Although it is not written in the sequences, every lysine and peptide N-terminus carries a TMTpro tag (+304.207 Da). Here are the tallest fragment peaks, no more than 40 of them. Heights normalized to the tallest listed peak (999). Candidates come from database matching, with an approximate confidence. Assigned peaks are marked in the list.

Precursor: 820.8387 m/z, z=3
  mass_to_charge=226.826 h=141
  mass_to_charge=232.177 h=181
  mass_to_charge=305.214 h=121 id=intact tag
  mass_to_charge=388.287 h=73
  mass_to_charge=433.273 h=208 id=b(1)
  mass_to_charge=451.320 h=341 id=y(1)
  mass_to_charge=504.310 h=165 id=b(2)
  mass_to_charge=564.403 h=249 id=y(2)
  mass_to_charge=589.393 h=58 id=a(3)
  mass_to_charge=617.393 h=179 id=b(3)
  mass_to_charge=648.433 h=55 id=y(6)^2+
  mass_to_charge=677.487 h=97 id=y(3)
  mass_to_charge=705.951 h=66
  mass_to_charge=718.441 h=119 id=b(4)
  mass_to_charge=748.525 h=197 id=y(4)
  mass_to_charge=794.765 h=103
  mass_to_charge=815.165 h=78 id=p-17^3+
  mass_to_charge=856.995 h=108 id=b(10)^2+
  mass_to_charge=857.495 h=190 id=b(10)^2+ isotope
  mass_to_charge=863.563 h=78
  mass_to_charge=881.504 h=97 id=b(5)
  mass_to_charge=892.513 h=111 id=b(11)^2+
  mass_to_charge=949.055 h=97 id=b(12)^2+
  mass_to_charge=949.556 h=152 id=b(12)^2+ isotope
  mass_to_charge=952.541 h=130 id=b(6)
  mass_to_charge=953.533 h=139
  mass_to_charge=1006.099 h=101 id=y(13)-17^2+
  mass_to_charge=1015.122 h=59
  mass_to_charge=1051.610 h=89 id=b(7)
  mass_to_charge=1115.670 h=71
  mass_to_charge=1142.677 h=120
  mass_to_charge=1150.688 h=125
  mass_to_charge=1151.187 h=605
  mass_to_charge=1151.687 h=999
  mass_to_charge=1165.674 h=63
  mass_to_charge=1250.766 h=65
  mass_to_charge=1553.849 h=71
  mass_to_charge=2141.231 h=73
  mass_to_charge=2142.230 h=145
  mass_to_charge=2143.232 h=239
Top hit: QALTYAVNKDAIIK
Confidence: 0.99
Modified residues: only the fixed ones
Calculated mass: 2459.4933 Da
Backbone bonds with an ion: 12 of 13

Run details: Proteins were subjected to digestion with trypsin. Measured on Orbitrap Fusion Lumos.